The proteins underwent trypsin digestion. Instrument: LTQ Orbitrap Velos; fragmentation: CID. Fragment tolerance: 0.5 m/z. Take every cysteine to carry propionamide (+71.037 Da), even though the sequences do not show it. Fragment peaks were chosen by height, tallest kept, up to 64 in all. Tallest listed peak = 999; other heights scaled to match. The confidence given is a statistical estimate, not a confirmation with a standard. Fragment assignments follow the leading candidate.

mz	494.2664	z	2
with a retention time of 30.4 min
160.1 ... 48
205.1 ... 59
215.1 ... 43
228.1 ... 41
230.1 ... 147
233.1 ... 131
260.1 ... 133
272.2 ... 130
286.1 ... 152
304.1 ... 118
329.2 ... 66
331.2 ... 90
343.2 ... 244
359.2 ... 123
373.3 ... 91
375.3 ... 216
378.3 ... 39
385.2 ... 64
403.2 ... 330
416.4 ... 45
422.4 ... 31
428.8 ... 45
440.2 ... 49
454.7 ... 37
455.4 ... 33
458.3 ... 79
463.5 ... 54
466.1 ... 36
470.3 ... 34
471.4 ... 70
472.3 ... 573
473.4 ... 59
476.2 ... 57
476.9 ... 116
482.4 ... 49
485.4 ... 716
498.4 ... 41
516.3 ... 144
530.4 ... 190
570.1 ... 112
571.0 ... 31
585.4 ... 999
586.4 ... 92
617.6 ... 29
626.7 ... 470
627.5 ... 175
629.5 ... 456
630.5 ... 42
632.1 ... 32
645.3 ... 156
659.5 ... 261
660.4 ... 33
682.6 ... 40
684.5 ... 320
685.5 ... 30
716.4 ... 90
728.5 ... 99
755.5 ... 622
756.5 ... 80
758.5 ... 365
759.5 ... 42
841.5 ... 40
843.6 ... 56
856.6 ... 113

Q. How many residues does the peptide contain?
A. Peptide length = 9 residues.

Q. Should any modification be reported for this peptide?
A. Modifications to report: none.

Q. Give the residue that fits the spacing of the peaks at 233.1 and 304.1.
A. The gap comes to 71.0. The residue that fits is alanine (A), residue mass 71.0.

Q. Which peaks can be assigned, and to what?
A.
y(2) +PR: 272.2
y(3) +A: 343.2
y(4) +E: 472.3
y(5) +L: 585.4
y(6) +V: 684.5
y(7) +A: 755.5
y(7)(2+): 378.3
y(8) +T: 856.6
y(8)(2+): 428.8
b(2) +MT: 233.1
b(3) +A: 304.1
b(4) +V: 403.2
b(5) +L: 516.3
b(6) +E: 645.3
b(7) +A: 716.4
b(2)-H2O: 215.1
b(3)-H2O: 286.1
b(4)-H2O: 385.2
a(2): 205.1
a(4): 375.3
precursor-H2O(2+): 485.4
y(4) M+1: 473.4
y(5) M+1: 586.4
y(6) M+1: 685.5
y(7) M+1: 756.5

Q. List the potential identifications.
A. {"MTAVLEAPR": 0.99}

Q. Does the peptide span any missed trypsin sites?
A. The peptide contains none.

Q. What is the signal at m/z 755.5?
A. Identity of m/z 755.5: y(7) - the last 7 residues (AVLEAPR), charge 1+.

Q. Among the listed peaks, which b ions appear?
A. b2, b3, b4, b5, b6 and b7.